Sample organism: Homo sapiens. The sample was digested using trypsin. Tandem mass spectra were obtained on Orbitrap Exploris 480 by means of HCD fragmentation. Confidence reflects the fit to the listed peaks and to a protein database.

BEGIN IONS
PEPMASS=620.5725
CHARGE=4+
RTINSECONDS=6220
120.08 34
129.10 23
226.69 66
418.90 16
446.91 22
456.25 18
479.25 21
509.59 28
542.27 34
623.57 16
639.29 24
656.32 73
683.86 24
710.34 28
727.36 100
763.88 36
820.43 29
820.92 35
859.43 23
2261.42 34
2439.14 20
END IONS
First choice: GVHEDTHKVHLLC(cam)LLANGFYR
Assignment confidence: good
Modified residues: carbamidomethylation on C13
Molecular formula: C111H171N33O30S
Calculated mass: 2478.2590 Da
Intensity explained: 64%
Bond coverage: 6 of 20
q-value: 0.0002
From protein: DNA repair protein complementing XP-C cells (XPC, Q01831)
Protein's organism: Homo sapiens
Precursor neutral mass: 2478.261 Da
Assignments: y4 (542.27), y5 (656.32), y6 (727.36), b12++ (683.86), b12+++ (456.25), b13++ (763.88), b13+++ (509.59), b14++ (820.43), y5-NH3 (639.29), y6-NH3 (710.34), a2 (129.10), immonium F (120.08)